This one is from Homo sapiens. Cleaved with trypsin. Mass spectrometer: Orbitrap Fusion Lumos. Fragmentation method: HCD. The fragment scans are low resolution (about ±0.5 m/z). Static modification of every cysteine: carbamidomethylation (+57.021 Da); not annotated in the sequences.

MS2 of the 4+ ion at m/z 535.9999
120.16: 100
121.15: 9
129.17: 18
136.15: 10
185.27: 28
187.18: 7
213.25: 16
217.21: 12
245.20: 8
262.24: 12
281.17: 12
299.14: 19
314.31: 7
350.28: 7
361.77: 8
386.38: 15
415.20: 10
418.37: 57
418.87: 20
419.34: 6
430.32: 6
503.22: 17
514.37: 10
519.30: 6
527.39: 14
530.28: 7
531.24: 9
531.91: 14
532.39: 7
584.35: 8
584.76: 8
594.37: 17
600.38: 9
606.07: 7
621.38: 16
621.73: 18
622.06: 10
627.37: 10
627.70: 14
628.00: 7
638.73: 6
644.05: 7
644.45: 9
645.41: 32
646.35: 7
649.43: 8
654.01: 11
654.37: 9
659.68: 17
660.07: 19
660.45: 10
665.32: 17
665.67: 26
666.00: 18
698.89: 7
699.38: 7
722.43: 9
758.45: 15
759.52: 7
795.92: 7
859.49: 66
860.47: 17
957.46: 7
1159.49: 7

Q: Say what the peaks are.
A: 594.37 (y5), 722.43 (y6), 361.77 (y6^2), 418.37 (y7^2), 649.43 (y11^2), 698.89 (y12^2), 795.92 (y14^2), 531.24 (y14^3), 627.37 (y16^3), 262.24 (b2), 957.46 (b8), 654.01 (b11^2), 129.17 (y1-H2O), 187.18 (y2-NH3), 430.32 (y4-NH3), 758.45 (y13-H2O^2), 665.67 (y17^3 or b17^3), 120.16 (F immonium), 136.15 (Y immonium)

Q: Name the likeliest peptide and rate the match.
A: FNECGHVLYADIKM(+15.99)ENGK
Est. probability: 0.99

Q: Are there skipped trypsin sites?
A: No cut occurred after K13, so the count is 1.